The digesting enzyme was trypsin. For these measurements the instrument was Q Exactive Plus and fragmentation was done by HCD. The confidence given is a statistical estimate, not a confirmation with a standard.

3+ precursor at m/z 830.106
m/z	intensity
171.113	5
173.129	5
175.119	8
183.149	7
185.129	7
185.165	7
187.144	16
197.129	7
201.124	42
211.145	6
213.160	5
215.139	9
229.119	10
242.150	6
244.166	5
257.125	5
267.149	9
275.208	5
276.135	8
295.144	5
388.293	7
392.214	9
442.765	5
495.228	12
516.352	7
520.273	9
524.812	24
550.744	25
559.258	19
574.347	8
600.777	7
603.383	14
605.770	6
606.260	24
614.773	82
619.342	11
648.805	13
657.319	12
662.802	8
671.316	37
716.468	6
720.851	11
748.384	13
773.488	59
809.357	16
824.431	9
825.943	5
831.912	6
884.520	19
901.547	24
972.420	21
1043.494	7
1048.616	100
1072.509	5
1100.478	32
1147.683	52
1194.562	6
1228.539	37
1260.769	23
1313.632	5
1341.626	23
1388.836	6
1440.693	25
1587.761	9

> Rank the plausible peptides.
{"FFNREDYQQLVFQGLSQLKK": "99%"}

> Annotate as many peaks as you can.
171.11 -> GL internal | 173.13 -> LS-CO internal | 185.17 -> LV-CO internal | 201.12 -> LS internal | 213.16 -> LV internal | 242.15 -> QL internal | 257.13 -> QQ internal | 267.15 -> a2 | 275.21 -> y2 | 276.14 -> FQ internal | 295.14 -> b2 | 388.29 -> y3 | 442.77 -> y8-NH3^2 | 516.35 -> y4 | 524.81 -> y9^2 | 550.74 -> b8^2 | 574.35 -> y10^2 | 603.38 -> y5 | 605.77 -> b9-H2O^2 | 606.26 -> b9-NH3^2 | 614.77 -> b9^2 | 662.80 -> b10-NH3^2 | 671.32 -> b10^2 | 716.47 -> y6 | 720.85 -> b11^2 | 773.49 -> y7 | 809.36 -> b6 | 824.43 -> precursor-NH3^3 | 884.52 -> y8-NH3 | 901.55 -> y8 | 972.42 -> b7 | 1048.62 -> y9 | 1100.48 -> b8 | 1147.68 -> y10 | 1228.54 -> b9 | 1260.77 -> y11 | 1313.63 -> a10 | 1341.63 -> b10 | 1388.84 -> y12 | 1440.69 -> b11 | 1587.76 -> b12

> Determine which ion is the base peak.
The ion observed at m/z 1048.616 is y9. It represents the last 9 residues (FQGLSQLKK), charge 1+.

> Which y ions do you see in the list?
y2, y3, y4, y5, y6, y7, y8, y9, y10, y11 and y12.